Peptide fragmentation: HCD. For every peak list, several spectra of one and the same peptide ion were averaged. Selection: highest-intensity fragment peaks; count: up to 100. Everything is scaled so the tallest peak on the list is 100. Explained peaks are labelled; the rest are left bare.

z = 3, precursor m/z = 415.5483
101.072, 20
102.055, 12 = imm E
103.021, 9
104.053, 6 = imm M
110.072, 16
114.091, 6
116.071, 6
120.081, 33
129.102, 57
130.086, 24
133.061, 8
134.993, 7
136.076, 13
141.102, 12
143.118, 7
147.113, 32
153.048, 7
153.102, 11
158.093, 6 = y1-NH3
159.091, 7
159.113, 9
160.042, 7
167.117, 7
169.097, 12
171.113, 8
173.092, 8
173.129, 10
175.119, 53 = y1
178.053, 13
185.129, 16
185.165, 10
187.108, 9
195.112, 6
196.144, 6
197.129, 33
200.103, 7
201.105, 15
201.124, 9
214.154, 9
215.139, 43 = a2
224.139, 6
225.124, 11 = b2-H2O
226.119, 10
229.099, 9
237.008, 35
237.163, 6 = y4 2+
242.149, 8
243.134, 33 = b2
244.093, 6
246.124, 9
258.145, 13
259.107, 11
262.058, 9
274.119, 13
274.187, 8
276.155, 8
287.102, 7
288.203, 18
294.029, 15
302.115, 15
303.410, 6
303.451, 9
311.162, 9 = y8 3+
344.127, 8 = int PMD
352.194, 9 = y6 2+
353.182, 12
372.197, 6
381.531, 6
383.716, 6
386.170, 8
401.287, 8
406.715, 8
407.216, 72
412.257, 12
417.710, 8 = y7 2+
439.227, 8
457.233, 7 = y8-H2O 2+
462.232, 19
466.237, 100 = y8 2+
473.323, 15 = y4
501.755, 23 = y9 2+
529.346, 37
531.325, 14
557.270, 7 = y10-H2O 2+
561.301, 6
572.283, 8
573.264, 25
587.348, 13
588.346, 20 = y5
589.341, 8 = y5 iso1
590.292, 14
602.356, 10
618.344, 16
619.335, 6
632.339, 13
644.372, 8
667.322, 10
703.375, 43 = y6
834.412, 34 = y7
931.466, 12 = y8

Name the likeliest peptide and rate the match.
IEAPMDDGLKR 0.99